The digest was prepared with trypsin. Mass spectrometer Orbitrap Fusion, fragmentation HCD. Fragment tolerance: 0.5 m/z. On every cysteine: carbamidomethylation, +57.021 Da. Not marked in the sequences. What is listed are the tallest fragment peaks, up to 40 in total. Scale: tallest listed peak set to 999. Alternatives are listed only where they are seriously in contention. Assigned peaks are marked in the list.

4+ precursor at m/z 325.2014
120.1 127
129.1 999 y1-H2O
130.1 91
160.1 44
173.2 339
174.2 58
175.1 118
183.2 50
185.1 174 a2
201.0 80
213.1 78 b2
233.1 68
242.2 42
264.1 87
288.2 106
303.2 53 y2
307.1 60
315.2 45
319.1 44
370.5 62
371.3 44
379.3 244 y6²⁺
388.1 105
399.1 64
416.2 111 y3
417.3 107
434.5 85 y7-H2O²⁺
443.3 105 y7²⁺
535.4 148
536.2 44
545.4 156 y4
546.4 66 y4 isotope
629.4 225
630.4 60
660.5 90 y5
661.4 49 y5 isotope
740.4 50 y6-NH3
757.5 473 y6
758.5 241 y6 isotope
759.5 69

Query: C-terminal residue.
It is lysine (K).

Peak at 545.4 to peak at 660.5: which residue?
The spacing comes out at 115.1. That corresponds to aspartate (D), residue mass 115.0.

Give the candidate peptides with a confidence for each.
VLSLKPDELRK, 99%

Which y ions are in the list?
y2, y3, y4, y5, y6 and y7.

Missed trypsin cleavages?
Total missed: 1 (after R10).